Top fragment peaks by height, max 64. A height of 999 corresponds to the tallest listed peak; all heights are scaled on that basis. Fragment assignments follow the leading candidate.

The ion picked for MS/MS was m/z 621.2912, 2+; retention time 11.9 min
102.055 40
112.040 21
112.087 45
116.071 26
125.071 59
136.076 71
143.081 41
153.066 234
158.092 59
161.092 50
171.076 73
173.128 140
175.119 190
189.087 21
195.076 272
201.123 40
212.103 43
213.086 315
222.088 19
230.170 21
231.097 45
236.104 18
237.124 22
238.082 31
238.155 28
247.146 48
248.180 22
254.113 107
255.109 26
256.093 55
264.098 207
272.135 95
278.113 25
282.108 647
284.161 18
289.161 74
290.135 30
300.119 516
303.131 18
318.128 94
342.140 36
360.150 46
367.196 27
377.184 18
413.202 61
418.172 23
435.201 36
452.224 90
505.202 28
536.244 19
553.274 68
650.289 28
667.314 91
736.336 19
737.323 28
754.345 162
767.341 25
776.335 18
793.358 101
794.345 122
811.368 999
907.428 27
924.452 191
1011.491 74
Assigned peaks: {"a1": 102.055, "immonium R-17": 112.087, "immonium Y": 136.076, "y1-17": 158.092, "int(TS-28)": 161.092, "int(TS-18)": 171.076, "int(SL-28)": 173.128, "y1": 175.119, "int(TS)": 189.087, "int(SL)": 201.123, "b2-18": 213.086, "b2": 231.097, "y2-17": 272.135, "int(YN)": 278.113, "y2": 289.161, "a3": 290.135, "b3-18": 300.119, "int(SNT)": 303.131, "b3": 318.128, "int(GSNT)": 360.150, "b4-18": 413.202, "y3-17": 435.201, "y3": 452.224, "y4-17": 536.244, "y4": 553.274, "y5-17": 650.289, "y5": 667.314, "y6-18": 736.336, "y6-17": 737.323, "y6": 754.345, "y7-18": 793.358, "y7-17": 794.345, "y7": 811.368, "y8-17": 907.428, "y8": 924.452, "y9": 1011.491}
Possible identities:
#1 [Acetyl]-STSLGSNTYNR | 99%
PTMs: acetylation on the N-terminus | Calculated monoisotopic mass: 1240.5684 Da | Precursor error: -0.4 ppm | Backbone bonds with an ion: 9 of 10 | Protein match: Pre-mRNA-splicing factor RBM22 (RBM22, Q5ZM16) | Residues: 2-12 | Observed mass: 1240.568 Da | Order not shown by the fragments: S1-T2

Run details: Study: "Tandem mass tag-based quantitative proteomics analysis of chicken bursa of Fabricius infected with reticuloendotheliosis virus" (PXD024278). Species: Gallus gallus. Bursa ground in liquid nitrogen, TCA/acetone precipitation, SDS lysis, trypsin digestion, TMT labelling and pooling, high-pH reversed-phase fractionation into 6 fractions; nanoLC (EASY-nLC 1000) Q Exactive Plus DDA. Conditions of this sample: strain: specific-pathogen-free chicken; material: bursa of Fabricius; fraction: 5. Digestion of the proteins employed trypsin. Run on Q Exactive Plus, fragmented with HCD.